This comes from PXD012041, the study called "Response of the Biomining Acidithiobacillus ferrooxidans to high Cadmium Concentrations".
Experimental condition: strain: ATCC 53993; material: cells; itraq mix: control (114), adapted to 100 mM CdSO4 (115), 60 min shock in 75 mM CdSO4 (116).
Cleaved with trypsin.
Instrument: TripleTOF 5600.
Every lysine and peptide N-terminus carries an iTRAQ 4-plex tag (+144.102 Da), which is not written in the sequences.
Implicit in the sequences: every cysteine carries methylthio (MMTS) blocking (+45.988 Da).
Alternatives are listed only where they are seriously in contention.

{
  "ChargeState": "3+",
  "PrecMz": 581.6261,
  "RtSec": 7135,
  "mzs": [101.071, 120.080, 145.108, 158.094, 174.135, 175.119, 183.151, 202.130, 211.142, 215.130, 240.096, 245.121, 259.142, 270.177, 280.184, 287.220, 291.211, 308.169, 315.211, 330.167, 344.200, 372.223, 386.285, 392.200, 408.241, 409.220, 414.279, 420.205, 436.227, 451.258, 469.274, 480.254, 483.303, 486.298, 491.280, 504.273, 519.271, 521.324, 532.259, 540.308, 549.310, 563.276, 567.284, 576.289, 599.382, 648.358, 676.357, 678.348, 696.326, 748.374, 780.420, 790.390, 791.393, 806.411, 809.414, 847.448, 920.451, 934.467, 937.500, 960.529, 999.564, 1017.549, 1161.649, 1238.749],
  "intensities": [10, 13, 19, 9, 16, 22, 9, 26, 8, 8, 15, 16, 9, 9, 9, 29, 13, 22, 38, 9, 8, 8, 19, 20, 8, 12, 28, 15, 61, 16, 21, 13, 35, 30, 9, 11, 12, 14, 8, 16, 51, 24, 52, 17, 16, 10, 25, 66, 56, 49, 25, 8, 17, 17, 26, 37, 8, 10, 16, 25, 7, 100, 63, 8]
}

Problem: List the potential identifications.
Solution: YQIEQQIESAFSR
Estimated probability: 99%

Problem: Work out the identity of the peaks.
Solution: b4 at 678.348; b2 at 436.227; y6 at 696.326; y5 at 567.284; b3 at 549.310; y7 at 809.414; b1 at 308.169; y1 at 175.119; tag ion at 145.108; y7-18 at 791.393; b5 at 806.411; y2-17 at 245.121; a3 at 521.324; y4 at 480.254; imm. F at 120.080; y3 at 409.220; imm. Q at 101.071; b6 at 934.467; y1-17 at 158.094; y8-17 at 920.451
Probable second peptide in the scan: GLVCLPLTR [z=2] - b2 at 315.211; b3 at 414.279; y4 at 486.298; b4 at 563.276; y5 at 599.382; b5 at 676.357; y6 at 748.374; y7 at 847.448; y8 at 960.529